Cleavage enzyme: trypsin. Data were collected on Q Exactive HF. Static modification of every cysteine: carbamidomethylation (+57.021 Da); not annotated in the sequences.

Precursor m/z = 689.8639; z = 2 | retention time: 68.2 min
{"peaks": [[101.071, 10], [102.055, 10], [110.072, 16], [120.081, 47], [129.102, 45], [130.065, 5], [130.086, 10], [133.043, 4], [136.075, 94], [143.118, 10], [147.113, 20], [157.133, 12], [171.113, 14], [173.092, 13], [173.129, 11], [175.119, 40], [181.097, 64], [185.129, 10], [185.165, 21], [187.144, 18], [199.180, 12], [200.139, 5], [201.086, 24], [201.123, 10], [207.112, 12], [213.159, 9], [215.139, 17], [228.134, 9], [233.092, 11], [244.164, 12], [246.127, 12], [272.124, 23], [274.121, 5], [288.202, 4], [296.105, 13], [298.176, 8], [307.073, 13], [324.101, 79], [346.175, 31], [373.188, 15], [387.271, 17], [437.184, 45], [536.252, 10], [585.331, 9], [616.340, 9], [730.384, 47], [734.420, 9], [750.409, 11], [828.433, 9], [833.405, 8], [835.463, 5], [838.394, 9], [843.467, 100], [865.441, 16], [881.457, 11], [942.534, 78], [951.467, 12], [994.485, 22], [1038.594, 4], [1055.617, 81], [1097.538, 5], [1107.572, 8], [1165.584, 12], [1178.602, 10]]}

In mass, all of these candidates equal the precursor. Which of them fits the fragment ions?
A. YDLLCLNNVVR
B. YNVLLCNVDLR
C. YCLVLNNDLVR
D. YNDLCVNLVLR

C, which is YCLVLNNDLVR. Counting the matched b and y ions gives 1 for A, 3 for B, 10 for C and 3 for D.

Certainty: 99%
Peak annotations: 175.119 y1 | 387.271 y3 | 616.340 y5 | 730.384 y6 | 843.467 y7 | 942.534 y8 | 1055.617 y9 | 324.101 b2 | 437.184 b3 | 536.252 b4 | 1038.594 y9-17 | 296.105 a2 | 185.165 int LV-28 | 200.139 int LN-28 | 213.159 int LV | 228.134 int LN | 246.127 int CL-28 | 274.121 int CL | 373.188 int CLV | 133.043 C(cam) immonium | 136.075 Y immonium